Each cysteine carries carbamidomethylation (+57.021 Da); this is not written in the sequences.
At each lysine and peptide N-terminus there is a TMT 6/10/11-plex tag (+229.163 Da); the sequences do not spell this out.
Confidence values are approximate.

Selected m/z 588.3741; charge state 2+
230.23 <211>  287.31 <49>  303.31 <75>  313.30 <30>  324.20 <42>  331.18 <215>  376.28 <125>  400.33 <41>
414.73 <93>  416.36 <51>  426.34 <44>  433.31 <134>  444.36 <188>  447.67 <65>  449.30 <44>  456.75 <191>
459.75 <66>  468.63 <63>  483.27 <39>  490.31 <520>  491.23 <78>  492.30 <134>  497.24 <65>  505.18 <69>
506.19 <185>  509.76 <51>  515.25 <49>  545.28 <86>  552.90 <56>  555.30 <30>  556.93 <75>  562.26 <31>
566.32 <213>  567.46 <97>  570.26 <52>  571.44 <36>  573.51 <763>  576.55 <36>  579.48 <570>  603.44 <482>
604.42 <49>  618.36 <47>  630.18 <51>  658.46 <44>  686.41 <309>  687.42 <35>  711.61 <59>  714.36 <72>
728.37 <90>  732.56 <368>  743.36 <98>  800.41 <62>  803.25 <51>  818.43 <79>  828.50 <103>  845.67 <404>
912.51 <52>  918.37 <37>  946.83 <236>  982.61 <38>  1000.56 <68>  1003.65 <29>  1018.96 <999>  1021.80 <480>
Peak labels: 376.28: y(1)+, 433.31: y(2)+, 490.31: y(3)+, 603.44: y(4)+, 732.56: y(5)+, 845.67: y(6)+, 331.18: b(1)+, 444.36: b(2)+, 573.51: b(3)+, 686.41: b(4)+, 743.36: b(5)+, 800.41: b(6)+, 714.36: y(5)-H2O+, 828.50: y(6)-NH3+, 426.34: b(2)-H2O+, 555.30: b(3)-H2O+, 303.31: a(1)+, 545.28: a(3)+, 658.46: a(4)+, 579.48: p-H2O++, 491.23: y(3)+ isotope, 604.42: y(4)+ isotope, 687.42: b(4)+ isotope
What it could be:
1. TLELGGK (secure)
Modified residues: only the fixed ones
Molecular formula: C47[13C]8H96N10[15N]2O15
Precursor mass error: +0.8 ppm
Bonds covered: 6 of 6
Residues whose order the peaks leave open: none

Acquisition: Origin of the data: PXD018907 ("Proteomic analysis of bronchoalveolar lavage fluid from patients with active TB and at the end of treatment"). Species of origin: Homo sapiens. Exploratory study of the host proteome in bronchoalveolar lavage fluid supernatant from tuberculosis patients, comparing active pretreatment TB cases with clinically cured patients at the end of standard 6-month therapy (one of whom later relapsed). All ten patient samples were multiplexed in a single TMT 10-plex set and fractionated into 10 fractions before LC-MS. Digestion: trypsin. These are CID spectra acquired on Orbitrap Fusion Lumos. Expect fragment mass errors of up to 0.5 m/z.